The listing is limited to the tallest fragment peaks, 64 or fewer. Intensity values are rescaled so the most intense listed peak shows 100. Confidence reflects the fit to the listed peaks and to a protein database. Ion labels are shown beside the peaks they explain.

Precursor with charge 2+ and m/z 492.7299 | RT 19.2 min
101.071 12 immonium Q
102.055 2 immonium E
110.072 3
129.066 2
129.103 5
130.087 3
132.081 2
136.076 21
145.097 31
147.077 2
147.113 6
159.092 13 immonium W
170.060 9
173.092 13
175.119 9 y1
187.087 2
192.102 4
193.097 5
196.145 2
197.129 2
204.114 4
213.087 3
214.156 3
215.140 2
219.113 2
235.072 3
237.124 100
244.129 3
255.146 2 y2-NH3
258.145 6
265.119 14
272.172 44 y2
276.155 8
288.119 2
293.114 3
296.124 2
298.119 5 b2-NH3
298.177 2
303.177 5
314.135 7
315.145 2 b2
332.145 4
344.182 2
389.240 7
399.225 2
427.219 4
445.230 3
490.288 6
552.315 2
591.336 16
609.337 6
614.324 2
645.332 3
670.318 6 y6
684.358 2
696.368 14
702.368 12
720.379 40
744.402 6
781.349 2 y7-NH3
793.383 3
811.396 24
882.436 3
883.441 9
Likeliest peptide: WQGEPDPR (confidence 0.90)
Elemental formula: C43H61N13O14
Share of listed intensity explained: 18%
Cleavages seen: 3 of 7
Protein: Putative citrate synthase 2 (citA, P9WPD3)
Location: 154-161
Residues whose order the peaks leave open: W1-Q2, G3-D6
Another precursor seems to contribute: TYETTLEK, charge 2, m/z 492.75; its peaks: 147.113 -> y1, 265.119 -> b2, 276.155 -> y2, 389.240 -> y3, 490.288 -> y4, 591.336 -> y5, 720.379 -> y6, 883.441 -> y7

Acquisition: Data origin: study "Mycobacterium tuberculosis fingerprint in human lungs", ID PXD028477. The study's record names Homo sapiens and Mycobacterium tuberculosis H37Rv. Recorded for this sample: material: exhaled breath condensate; extract: total protein, trypsin digest. Cleaved with trypsin. Instrument: Q Exactive HF-X.